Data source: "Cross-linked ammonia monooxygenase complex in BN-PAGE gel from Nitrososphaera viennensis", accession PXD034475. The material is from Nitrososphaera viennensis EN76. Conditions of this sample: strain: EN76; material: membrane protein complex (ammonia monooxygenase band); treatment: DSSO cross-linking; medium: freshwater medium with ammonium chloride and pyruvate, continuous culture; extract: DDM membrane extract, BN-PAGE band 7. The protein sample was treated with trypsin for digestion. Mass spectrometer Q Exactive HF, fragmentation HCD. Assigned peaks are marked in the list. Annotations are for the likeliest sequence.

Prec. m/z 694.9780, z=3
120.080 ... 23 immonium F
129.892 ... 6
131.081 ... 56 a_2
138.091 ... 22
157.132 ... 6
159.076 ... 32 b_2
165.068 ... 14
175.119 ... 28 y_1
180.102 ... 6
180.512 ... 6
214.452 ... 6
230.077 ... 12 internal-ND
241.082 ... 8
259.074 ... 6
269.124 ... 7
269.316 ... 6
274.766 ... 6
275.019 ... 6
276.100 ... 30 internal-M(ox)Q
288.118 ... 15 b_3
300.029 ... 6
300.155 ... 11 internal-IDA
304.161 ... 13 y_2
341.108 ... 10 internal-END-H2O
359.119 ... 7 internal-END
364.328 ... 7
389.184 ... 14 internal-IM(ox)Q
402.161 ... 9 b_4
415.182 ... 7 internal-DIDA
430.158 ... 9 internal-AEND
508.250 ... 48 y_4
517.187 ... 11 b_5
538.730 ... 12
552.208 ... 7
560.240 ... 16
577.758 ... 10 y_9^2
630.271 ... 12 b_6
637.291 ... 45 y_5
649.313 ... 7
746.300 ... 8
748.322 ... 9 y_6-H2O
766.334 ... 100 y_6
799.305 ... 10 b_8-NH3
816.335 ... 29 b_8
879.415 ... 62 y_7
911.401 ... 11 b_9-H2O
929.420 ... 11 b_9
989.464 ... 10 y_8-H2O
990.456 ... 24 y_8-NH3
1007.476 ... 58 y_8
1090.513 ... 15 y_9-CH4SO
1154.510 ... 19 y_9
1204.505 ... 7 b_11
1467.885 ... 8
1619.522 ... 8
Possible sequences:
1. SAENDIDAIM(ox)QLEEGFER [near certain, 99%]
Chemical formula: C86H135N23O35S; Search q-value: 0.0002; From protein: Archaeal A1A0-type ATP synthase, subunit C (atpC, A0A060HTY0); Location: 277-294; Taxon: Nitrososphaera viennensis